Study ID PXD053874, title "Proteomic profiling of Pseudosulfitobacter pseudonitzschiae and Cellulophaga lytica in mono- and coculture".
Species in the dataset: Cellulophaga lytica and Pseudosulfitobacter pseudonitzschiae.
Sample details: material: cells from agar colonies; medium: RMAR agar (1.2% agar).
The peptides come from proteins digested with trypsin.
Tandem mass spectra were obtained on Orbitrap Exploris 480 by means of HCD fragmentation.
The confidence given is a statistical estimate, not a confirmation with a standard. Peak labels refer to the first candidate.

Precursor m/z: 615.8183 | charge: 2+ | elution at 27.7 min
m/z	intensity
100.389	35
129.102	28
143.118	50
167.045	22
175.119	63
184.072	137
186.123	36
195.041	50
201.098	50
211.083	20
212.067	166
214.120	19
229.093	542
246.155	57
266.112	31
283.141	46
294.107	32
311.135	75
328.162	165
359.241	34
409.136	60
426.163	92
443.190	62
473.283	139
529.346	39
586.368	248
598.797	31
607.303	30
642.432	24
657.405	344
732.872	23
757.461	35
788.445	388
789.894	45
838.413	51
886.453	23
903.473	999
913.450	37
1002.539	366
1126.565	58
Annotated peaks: 175.119 y1 +R, 246.155 y2 +A, 359.241 y3 +I, 473.283 y4 +N, 586.368 y5 +L, 657.405 y6 +A, 788.445 y7 +M, 903.473 y8 +D, 1002.539 y9 +V, 229.093 b2 +NN, 328.162 b3 +V, 443.190 b4 +D, 886.453 y8-NH3, 211.083 b2-H2O, 212.067 b2-NH3, 311.135 b3-NH3, 426.163 b4-NH3, 201.098 a2, 607.303 precursor-NH3 2+, 186.123 internal-NV-CO, 214.120 internal-NV
Peptide call: NNVDMALNIAR
Estimated confidence: almost certain, 99%
Lower-ranked matches: none found
Mass error: +2.8 ppm | Share of listed intensity explained: 82% | Bond coverage: 9 of 10 | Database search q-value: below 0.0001 | Source protein: Glutaryl-CoA dehydrogenase (Celly_1694, F0RAW2) | Location: 330-340 | Taxon: Cellulophaga lytica | Stretches of unproven order: none